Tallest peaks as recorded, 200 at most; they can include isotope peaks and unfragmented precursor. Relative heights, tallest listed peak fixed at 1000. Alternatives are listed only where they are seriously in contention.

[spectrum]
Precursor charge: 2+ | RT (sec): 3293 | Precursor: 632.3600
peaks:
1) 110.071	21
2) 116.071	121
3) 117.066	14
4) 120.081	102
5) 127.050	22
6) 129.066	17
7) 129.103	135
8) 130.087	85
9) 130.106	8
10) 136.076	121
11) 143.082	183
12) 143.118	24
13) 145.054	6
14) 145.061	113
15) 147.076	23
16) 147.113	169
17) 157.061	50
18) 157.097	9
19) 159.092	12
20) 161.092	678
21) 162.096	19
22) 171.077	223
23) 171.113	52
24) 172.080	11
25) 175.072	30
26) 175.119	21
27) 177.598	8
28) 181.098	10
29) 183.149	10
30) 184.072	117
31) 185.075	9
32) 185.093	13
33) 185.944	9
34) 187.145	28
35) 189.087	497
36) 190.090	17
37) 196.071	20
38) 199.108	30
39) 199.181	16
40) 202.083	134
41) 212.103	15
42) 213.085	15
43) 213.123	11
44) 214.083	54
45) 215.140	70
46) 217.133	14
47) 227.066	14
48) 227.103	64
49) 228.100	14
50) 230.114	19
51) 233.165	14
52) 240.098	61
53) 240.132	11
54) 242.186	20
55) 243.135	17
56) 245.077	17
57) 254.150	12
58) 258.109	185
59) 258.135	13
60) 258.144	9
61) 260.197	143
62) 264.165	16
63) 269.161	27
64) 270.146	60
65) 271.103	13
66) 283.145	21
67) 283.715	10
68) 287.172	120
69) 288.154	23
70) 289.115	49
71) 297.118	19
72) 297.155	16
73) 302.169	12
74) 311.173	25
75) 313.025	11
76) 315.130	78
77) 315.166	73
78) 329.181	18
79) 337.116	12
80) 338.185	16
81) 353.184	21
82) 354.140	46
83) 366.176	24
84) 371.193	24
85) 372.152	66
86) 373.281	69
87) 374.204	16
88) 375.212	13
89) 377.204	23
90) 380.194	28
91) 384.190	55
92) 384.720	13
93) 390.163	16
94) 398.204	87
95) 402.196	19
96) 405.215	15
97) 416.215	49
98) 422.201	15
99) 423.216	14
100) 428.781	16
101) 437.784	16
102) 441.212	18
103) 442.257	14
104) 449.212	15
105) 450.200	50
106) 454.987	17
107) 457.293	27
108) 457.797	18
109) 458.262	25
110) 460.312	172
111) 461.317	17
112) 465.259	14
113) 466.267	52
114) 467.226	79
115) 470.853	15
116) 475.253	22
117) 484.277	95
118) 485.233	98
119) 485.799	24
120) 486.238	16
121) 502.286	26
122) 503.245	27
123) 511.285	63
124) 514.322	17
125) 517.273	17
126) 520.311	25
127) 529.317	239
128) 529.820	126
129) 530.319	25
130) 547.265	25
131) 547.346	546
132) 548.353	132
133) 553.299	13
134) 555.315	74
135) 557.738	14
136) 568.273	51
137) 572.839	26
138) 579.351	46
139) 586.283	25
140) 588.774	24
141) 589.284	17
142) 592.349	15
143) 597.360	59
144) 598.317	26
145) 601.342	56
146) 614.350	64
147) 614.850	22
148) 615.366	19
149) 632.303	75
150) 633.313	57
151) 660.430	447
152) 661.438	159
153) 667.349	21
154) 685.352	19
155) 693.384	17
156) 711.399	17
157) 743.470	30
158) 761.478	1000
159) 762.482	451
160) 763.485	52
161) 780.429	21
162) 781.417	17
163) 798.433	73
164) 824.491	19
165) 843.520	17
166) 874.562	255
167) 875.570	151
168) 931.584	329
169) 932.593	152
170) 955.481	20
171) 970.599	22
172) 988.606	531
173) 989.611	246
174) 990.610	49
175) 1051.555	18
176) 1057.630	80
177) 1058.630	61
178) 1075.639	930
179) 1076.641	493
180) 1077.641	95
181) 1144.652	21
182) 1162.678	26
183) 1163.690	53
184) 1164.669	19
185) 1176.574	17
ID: TSSGGLTISSLLK
Probability: 0.90
Theoretical neutral mass: 1262.7082 Da; Intensity explained: 75%; Bond coverage: 12 of 12; Measured neutral mass: 1262.705 Da; Residues whose order the peaks leave open: none
Annotated peaks:
147.113: y1
260.197: y2
373.281: y3
460.312: y4
547.346: y5
660.430: y6
761.478: y7
874.562: y8
437.784: y8 2+
931.584: y9
988.606: y10
1075.639: y11
1162.678: y12
189.087: b2
390.163: b5
503.245: b6
129.103: y1-H2O
130.087: y1-NH3
242.186: y2-H2O
743.470: y7-H2O
428.781: y8-H2O 2+
457.293: y9-H2O 2+
970.599: y10-H2O
485.799: y10-H2O 2+
1057.630: y11-H2O
529.317: y11-H2O 2+
1144.652: y12-H2O
171.077: b2-H2O
258.109: b3-H2O
315.130: b4-H2O
372.152: b5-H2O
485.233: b6-H2O
586.283: b7-H2O
161.092: a2
475.253: a6
117.066: int(SG-CO)
127.050: int(SG-H2O)
143.118: int(GL-CO)
145.061: int(SG)
147.076: int(SS-CO)
157.061: int(SS-H2O)
171.113: int(GL)
175.072: int(SS)
184.072: int(SGG-H2O)
187.145: int(LT-CO)
202.083: int(SGG)
215.140: int(LT)
270.146: int(ISS-H2O)
288.154: int(ISS)
289.115: int(SSGG)
302.169: int(TIS)
315.166: int(SGGL)
329.181: int(GGLT)
130.106: y1-H2O 13C
162.096: a2 13C
172.080: b2-H2O 13C
185.075: int(SGG-H2O) 13C
190.090: b2 13C
457.797: y9-H2O 2+ 13C
461.317: y4 13C
486.238: b6-H2O 13C
529.820: y11-H2O 2+ 13C
530.319: y11-H2O 2+ 13C2
548.353: y5 13C
661.438: y6 13C
762.482: y7 13C
763.485: y7 13C2
875.570: y8 13C
932.593: y9 13C
989.611: y10 13C
990.610: y10 13C2
1058.630: y11-H2O 13C
1076.641: y11 13C
1077.641: y11 13C2

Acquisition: The sample analysed here came from Homo sapiens. MS/MS fragmentation: HCD.